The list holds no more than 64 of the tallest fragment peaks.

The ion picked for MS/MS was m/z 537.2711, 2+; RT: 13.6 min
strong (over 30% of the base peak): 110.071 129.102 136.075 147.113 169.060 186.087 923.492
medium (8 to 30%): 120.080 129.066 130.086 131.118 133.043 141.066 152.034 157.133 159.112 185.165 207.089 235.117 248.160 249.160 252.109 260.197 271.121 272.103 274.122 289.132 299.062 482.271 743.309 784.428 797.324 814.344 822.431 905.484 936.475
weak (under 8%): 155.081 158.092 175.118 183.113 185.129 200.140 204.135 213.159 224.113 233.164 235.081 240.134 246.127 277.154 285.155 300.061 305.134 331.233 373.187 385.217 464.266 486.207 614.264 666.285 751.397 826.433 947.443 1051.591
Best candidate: HNAYQEALK
Confidence: fairly high
Runners-up: HNAYQEAIK - very low
Mods: none; Calculated monoisotopic mass: 1072.5302 Da; Precursor error: -2.3 ppm; Explained intensity: 43%; Stretches of unproven order: none
Assigned peaks, taking the likeliest candidate:
110.071: immonium H
129.102: y_1-H2O
130.086: y_1-NH3
136.075: immonium Y
147.113: y_1
224.113: a_2
235.081: b_2-NH3
252.109: b_2
260.197: y_2
305.134: b_3-H2O
331.233: y_3
486.207: b_4
614.264: b_5
743.309: b_6
751.397: y_6
797.324: b_7-NH3
814.344: b_7
822.431: y_7
936.475: y_8

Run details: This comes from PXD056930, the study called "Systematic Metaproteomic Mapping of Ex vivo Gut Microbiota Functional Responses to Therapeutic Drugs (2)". Recorded for this sample: organism: human gut metagenome; material: feces (ex vivo cultured gut microbiota). Digest: trypsin. Measured on Orbitrap Exploris 480 (HCD).